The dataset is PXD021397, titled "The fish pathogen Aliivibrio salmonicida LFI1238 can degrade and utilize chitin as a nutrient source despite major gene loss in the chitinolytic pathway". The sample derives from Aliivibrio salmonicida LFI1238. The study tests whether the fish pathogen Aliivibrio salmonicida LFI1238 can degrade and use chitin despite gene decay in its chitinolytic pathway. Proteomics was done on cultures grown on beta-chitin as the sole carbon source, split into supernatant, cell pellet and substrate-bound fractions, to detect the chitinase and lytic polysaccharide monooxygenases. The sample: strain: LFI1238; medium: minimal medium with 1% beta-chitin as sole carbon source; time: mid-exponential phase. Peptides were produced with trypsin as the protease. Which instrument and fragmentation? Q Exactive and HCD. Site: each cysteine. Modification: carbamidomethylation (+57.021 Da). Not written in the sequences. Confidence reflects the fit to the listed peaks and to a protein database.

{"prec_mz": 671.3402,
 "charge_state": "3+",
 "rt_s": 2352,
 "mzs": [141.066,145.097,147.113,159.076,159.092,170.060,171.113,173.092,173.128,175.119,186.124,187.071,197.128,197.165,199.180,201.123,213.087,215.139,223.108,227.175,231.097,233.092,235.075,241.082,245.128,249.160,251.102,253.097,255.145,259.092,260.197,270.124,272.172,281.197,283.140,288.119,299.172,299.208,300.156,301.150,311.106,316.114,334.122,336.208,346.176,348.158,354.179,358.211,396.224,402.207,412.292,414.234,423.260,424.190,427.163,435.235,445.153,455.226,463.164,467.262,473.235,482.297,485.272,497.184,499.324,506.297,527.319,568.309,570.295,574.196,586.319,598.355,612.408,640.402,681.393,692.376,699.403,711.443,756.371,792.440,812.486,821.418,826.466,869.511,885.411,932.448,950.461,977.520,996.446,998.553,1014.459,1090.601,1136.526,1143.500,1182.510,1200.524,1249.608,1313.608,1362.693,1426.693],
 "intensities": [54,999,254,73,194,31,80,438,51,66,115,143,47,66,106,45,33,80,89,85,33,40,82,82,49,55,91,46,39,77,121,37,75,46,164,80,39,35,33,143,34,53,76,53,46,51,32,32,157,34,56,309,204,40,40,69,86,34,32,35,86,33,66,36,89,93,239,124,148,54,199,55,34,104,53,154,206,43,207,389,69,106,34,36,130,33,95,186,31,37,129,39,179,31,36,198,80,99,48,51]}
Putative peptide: TADGKLILGEEEWM(+15.99)YIK
Assignment confidence: 0.99
PTMs: oxidation on M14
Precursor mass error: +0.8 ppm
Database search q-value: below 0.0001
Observed mass: 2010.999 Da
Annotated peaks:
145.097 → a2
147.113 → y1
159.076 → int AD-CO
159.092 → immonium W
171.113 → int LG
173.092 → b2
186.124 → int GK
187.071 → int AD
199.180 → int LI-CO
227.175 → int LI
231.097 → int EE-CO
241.082 → int EE-H2O
259.092 → int EE
260.197 → y2
288.119 → b3
299.208 → int GKL
300.156 → int LGE
301.150 → int DGK
311.106 → int M(+15.99)Y
316.114 → int GEE
334.122 → int WM(+15.99)
412.292 → int GKLI
414.234 → int DGKL
423.260 → y3
424.190 → int M(+15.99)YI
445.153 → int GEEE
455.226 → b5-H2O
463.164 → int EWM(+15.99)
473.235 → b5
497.184 → int WM(+15.99)Y
506.297 → y4-CH4SO
568.309 → b6-H2O
570.295 → y4
586.319 → b6
681.393 → b7-H2O
692.376 → y5-CH4SO
699.403 → b7
756.371 → y5
812.486 → b8
821.418 → y6-CH4SO
869.511 → b9
885.411 → y6
950.461 → y7-CH4SO
996.446 → y7-H2O
998.553 → b10
1014.459 → y7
1136.526 → y9-CH4SO
1143.500 → y8
1182.510 → y9-H2O
1200.524 → y9
1249.608 → y10-CH4SO
1313.608 → y10
1362.693 → y11-CH4SO
1426.693 → y11
Likely also present: YSIGQPFIYPR, charge 2, m/z 670.85; its peaks: y1 175.119, b2 251.102, y2 272.172, y3 435.235, y6 792.440, y8 977.520, y9 1090.601